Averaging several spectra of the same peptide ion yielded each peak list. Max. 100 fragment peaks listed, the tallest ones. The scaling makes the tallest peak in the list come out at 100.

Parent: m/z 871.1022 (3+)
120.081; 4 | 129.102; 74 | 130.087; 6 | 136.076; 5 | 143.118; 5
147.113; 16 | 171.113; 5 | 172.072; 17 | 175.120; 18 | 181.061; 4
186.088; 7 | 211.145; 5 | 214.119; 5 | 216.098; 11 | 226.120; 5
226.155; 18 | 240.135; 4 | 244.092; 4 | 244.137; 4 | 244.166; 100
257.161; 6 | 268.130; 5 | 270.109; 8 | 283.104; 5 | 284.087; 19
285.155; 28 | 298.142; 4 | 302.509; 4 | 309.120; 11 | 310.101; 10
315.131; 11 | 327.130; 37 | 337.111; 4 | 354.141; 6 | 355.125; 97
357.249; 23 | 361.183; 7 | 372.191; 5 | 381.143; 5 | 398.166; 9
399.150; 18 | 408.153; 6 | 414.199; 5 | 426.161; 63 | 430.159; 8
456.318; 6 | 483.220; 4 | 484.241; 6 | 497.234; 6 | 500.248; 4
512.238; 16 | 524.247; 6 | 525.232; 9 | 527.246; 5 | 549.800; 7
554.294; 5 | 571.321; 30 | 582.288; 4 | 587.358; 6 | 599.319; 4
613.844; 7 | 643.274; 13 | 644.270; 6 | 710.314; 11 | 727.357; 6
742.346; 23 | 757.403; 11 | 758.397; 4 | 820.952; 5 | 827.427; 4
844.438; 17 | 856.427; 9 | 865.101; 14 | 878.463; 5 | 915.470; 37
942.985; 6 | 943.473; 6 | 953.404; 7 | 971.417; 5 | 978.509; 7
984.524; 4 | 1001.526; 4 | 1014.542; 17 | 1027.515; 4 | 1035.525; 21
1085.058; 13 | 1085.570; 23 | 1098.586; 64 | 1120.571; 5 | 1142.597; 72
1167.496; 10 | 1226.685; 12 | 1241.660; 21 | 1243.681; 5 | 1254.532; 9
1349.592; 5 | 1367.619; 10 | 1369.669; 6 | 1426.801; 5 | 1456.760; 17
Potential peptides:
1. QN[+0.9840]GAAVNAEDVDSLKPGDEIMVLPK (confidence 99%)
Modified residues: deamidation on N2; Formula: C111H183N29O41S; Explained intensity: 63%; Backbone bonds with an ion: 17 of 24
Ions assigned: 129.10 = y1-H2O; 130.09 = y1-NH3; 143.12 = int(AV-CO); 147.11 = y1; 171.11 = int(AV); 186.09 = int(NA); 211.15 = int(LP); 214.12 = int(VN); 216.10 = a2; 226.16 = y2-H2O; 244.09 = b2; 244.17 = y2; 270.11 = int(PGD); 283.10 = b3-H2O; 284.09 = b3-NH3; 285.16 = int(AVN); 315.13 = int(NAE); 354.14 = b4-H2O; 355.13 = b4-NH3; 357.25 = y3; 399.15 = int(PGDE); 414.20 = int(VNAE); 426.16 = b5-NH3; 430.16 = int(NAED); 456.32 = y4; 512.24 = int(PGDEI); 524.25 = b6-H2O; 525.23 = b6-NH3; 549.80 = y10^2; 587.36 = y5; 613.84 = y11^2; 643.27 = int(PGDEIM); 644.27 = int(PGDEIM) isotope; 710.31 = b8-NH3; 820.95 = y15^2; 865.10 = precursor-H2O^3; 878.46 = y16^2; 942.99 = y17^2; 943.47 = y17^2 isotope; 953.40 = b10-H2O; 971.42 = b10; 978.51 = y18^2; 1001.53 = y9; 1035.53 = y19^2; 1085.06 = y20^2; 1085.57 = y20^2 isotope; 1098.59 = y10; 1120.57 = y21^2; 1167.50 = b12-H2O; 1226.69 = y11; 1254.53 = b13-H2O; 1367.62 = b14-H2O; 1426.80 = y13

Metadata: Sample: Escherichia coli. Fragmentation mode: HCD.